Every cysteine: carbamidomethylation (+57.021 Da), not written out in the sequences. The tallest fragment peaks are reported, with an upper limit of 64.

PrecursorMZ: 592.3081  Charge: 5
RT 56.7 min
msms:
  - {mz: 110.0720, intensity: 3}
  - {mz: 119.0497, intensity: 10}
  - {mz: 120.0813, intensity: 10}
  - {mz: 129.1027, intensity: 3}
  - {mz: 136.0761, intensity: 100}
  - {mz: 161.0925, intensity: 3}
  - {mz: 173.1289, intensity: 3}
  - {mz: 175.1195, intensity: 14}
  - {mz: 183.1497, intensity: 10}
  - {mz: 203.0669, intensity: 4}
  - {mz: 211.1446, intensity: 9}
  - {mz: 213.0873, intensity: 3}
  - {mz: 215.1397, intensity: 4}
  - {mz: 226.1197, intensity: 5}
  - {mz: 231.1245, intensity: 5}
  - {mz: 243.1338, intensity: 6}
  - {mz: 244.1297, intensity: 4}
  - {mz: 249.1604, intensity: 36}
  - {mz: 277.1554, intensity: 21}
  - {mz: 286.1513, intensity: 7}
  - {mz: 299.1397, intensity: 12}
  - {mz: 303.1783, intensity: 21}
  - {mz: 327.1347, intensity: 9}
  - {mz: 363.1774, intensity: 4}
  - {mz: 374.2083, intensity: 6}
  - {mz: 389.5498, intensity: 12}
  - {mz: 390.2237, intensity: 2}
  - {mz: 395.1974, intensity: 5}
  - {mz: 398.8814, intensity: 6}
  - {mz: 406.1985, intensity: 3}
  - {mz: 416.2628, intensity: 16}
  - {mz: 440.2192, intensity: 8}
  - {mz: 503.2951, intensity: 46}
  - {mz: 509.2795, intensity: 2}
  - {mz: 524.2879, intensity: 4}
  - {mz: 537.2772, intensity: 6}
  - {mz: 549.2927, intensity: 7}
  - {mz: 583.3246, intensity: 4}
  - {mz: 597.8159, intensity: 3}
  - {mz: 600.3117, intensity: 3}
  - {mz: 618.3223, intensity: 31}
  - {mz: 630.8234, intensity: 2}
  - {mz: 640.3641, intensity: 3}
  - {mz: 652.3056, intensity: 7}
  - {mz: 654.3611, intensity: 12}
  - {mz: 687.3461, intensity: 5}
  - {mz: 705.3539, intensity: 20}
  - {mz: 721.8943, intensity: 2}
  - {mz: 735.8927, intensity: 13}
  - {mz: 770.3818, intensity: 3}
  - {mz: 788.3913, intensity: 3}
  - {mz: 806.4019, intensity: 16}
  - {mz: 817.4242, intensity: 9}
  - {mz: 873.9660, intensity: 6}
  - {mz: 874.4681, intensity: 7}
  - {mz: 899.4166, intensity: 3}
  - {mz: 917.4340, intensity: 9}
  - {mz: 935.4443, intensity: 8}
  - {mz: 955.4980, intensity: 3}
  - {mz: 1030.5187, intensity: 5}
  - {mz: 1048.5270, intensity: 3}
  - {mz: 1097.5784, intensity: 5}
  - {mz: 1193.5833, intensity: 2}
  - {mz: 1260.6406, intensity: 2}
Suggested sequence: DKHGVDKGLFPLYYLYLETSDSLQR
Reliability: firm, 99%
Modified residues: none | Chemical formula: C136H205N33O41 | Precursor mass error: +2.4 ppm | Protein: Tubby-related protein 2 (TULP2, O00295) | Protein positions: 293-317 | Protein's organism: Homo sapiens | Observed mass: 2956.504 Da
Annotated peaks: 136.0761 = imm. Y | 503.2951 = y4 | 249.1604 = internal LY-28 | 618.3223 = y5 | 277.1554 = internal LY | 303.1783 = y2 | 705.3539 = y6 | 806.4019 = y7 | 416.2628 = y3 | 175.1195 = y1 | 735.8927 = b13(2+) | 299.1397 = internal YY-28 | 654.3611 = b12(2+) | 183.1497 = internal PL-28 | 120.0813 = imm. F | 211.1446 = internal PL | 917.4340 = y8-18 | 817.4242 = b14(2+) | 327.1347 = internal YY | 440.2192 = internal LYY | 935.4443 = y8 | 286.1513 = y2-17 | 549.2927 = b10(2+) | 874.4681 = b15(2+) M+1 | 652.3056 = b6 | 243.1338 = internal LE | 537.2772 = b5 | 398.8814 = b11(3+) | 873.9660 = b15(2+) | 374.2083 = internal PLY | 226.1197 = b2-18 | 687.3461 = y6-18 | 1097.5784 = b10 | 1030.5187 = y9-18 | 203.0669 = internal SD | 244.1297 = b2 | 215.1397 = internal LE-28 | 363.1774 = b3-18 | 597.8159 = b11(2+) | 600.3117 = y5-18 | 788.3913 = y7-18 | 1048.5270 = y9 | 110.0720 = imm. H | 406.1985 = internal YLE | 955.4980 = b16(2+) | 1193.5833 = y10-18

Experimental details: The sample was obtained from Homo sapiens. The protein sample was treated with trypsin for digestion. Fragmentation type: HCD.